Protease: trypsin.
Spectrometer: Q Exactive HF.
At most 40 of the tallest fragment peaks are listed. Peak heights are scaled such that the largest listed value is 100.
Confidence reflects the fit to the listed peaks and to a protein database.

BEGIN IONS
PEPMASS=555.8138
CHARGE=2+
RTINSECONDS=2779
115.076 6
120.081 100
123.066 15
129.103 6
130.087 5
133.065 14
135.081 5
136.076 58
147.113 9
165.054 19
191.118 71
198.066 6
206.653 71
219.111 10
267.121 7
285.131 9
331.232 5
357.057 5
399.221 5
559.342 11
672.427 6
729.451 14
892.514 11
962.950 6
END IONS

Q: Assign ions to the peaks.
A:
147.113  y1
331.232  y3
559.342  y5
672.427  y6
729.451  y7
892.514  y8
219.111  b2
129.103  y1-H2O
130.087  y1-NH3
191.118  a2
399.221  GLLD internal
120.081  F immonium
136.076  Y immonium

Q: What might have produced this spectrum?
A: AFYGLLDLAK
Posterior probability: 99%

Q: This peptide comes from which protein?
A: Putative 1-aminocyclopropane-1-carboxylate deaminase (PF0010, Q8U4R3), residues 290 to 299.

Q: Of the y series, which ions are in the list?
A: y1, y3, y5, y6, y7 and y8.